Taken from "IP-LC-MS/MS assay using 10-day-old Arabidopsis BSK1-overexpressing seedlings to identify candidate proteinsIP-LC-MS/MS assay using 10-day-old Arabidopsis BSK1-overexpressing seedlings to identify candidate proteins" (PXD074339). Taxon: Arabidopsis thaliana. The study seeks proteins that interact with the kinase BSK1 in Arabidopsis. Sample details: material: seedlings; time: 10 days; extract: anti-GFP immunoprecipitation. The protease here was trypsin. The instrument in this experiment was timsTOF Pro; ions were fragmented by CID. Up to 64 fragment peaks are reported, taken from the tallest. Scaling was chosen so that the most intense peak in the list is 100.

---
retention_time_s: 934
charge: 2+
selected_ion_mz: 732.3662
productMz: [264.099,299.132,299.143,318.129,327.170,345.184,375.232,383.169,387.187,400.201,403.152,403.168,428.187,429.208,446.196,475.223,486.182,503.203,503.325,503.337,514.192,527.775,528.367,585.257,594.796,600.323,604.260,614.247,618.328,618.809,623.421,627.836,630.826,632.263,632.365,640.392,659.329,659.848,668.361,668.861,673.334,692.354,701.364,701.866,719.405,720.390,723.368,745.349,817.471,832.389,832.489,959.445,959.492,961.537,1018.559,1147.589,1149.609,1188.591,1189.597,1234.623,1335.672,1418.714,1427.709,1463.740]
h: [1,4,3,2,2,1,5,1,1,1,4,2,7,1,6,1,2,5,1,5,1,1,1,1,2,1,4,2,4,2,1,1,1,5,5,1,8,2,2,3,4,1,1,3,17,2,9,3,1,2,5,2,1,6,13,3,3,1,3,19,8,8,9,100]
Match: (cam)-ATSEGEISEKVEK (confidence 80%)
Observed mass: 1462.718 Da
Ion assignments:
299.132,b3-H2O
327.170,int(SEK-H2O)
345.184,int(SEK)
375.232,y3
403.152,int(SEGE)
428.187,b4-H2O
446.196,b4
503.325,y4
594.796,b11++
614.247,b6-H2O
632.263,b6
632.365,y5
659.329,y12-H2O++
719.405,y6
723.368,prec-H2O++
745.349,b7
832.389,b8
832.489,y7
961.537,y8
1018.559,y9
1147.589,y10
1188.591,b11
1234.623,y11
1335.672,y12
1463.740,prec